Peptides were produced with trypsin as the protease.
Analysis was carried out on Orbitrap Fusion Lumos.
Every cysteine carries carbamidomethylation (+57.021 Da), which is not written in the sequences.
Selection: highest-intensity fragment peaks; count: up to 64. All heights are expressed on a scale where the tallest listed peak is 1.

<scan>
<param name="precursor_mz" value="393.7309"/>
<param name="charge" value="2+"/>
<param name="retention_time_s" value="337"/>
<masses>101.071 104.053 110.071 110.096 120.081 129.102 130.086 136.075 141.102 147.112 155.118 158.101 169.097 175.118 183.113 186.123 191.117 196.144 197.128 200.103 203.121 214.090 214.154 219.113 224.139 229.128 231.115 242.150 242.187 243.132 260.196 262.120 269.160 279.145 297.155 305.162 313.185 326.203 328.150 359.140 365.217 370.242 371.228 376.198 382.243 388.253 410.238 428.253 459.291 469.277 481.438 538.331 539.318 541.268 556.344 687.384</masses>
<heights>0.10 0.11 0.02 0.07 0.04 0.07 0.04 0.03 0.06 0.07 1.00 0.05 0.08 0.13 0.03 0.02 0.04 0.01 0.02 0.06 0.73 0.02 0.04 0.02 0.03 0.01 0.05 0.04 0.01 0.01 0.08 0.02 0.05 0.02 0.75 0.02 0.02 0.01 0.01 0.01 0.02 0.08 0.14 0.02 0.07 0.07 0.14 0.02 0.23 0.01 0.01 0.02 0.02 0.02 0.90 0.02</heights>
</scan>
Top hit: VMPAQLK, probability 99%
Chemical formula: C35H63N9O9S; Calculated monoisotopic mass: 785.4469 Da; Mass error: +0.4 ppm; Matched intensity: 68%; Bonds covered: 6 of 6; Neutral mass: 785.447 Da; Residues whose order the peaks leave open: none
Fragment matches: 147.112 y1; 260.196 y2; 388.253 y3; 459.291 y4; 556.344 y5; 687.384 y6; 231.115 b2; 129.102 y1-H2O; 130.086 y1-NH3; 242.187 y2-H2O; 370.242 y3-H2O; 371.228 y3-NH3; 539.318 y5-NH3; 203.121 a2; 141.102 PA-CO internal; 169.097 PA internal; 200.103 AQ internal; 214.154 QL-CO internal; 242.150 QL internal; 297.155 PAQ internal; 313.185 AQL internal; 410.238 PAQL internal; 101.071 Imm-Q; 104.053 Imm-M